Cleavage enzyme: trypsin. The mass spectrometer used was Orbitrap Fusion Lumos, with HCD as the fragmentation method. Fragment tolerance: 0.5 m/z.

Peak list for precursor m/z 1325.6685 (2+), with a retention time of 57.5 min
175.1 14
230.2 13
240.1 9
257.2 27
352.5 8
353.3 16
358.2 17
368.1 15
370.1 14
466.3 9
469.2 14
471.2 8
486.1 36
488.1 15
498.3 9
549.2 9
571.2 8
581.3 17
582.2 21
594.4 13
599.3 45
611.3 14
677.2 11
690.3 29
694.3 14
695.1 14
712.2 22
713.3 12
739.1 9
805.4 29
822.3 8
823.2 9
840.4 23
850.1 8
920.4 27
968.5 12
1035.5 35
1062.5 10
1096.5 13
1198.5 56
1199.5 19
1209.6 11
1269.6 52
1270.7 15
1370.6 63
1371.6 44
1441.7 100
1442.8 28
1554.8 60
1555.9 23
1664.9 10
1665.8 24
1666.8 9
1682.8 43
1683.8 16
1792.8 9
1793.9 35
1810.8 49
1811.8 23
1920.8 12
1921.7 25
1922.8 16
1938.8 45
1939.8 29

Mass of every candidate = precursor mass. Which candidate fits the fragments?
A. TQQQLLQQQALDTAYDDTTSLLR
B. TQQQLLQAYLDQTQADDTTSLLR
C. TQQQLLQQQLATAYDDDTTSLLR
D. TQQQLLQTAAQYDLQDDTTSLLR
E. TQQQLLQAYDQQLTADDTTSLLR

Which one? C, TQQQLLQQQLATAYDDDTTSLLR. Matched b and y fragment ions: 18 for A, 13 for B, 23 for C, 13 for D and 13 for E.

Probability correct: 0.99
Fragment annotation: 175.1 (y1), 230.2 (b2), 358.2 (b3), 469.2 (b4-NH3), 471.2 (y4-NH3), 486.1 (b4), 488.1 (y4), 571.2 (a5 or y5-H2O), 581.3 (b5-H2O), 582.2 (b5-NH3), 599.3 (b5), 690.3 (y6), 694.3 (b6-H2O), 712.2 (b6), 713.3 (b6 iso1), 805.4 (y7), 822.3 (b7-H2O), 823.2 (b7-NH3), 840.4 (b7), 920.4 (y8), 968.5 (b8), 1035.5 (y9), 1096.5 (b9), 1198.5 (y10), 1199.5 (y10 iso1), 1209.6 (b10), 1269.6 (y11), 1270.7 (y11 iso1), 1370.6 (y12), 1371.6 (y12 iso1), 1441.7 (y13), 1442.8 (y13 iso1), 1554.8 (y14), 1555.9 (y14 iso1), 1665.8 (y15-NH3), 1666.8 (y15-NH3 iso1), 1682.8 (y15), 1683.8 (y15 iso1), 1792.8 (y16-H2O), 1793.9 (y16-NH3), 1810.8 (y16), 1811.8 (y16 iso1), 1920.8 (y17-H2O), 1938.8 (y17), 1939.8 (y17 iso1)